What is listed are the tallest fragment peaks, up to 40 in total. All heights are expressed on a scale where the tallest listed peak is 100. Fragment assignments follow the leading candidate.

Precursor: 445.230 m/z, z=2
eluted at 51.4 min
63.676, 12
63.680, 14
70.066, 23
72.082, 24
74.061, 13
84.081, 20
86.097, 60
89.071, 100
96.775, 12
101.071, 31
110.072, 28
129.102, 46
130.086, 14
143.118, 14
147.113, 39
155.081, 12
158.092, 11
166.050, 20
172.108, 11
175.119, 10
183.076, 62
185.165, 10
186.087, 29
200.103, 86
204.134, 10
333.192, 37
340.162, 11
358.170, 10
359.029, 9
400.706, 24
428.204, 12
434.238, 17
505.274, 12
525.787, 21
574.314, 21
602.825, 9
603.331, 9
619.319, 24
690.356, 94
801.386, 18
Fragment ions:
* 147.113 = y1 +K
* 333.192 = y2 +W
* 434.238 = y3 +T
* 505.274 = y4 +A
* 619.319 = y5 +N
* 690.356 = y6 +A
* 200.103 = b2 +AQ
* 129.102 = y1-H2O
* 130.086 = y1-NH3
* 801.386 = y7-NH3
* 400.706 = y7-H2O++
* 183.076 = b2-NH3
* 172.108 = a2
* 158.092 = AN-CO internal
* 186.087 = AN internal
* 358.170 = ANAT internal
* 74.061 = immonium T
* 84.081 = immonium K-NH3
* 101.071 = immonium Q
Rank 1: AQANATWK
ID confidence: 0.99
Modifications: none
Monoisotopic mass: 888.4454 Da
Intensity explained: 57%

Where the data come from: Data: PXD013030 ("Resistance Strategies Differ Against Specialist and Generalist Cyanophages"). Experimental condition: organism: Synechococcus; treatment: cyanophage infection. Peptides were produced with trypsin as the protease. Precursors were fragmented using HCD; instrument: Q Exactive.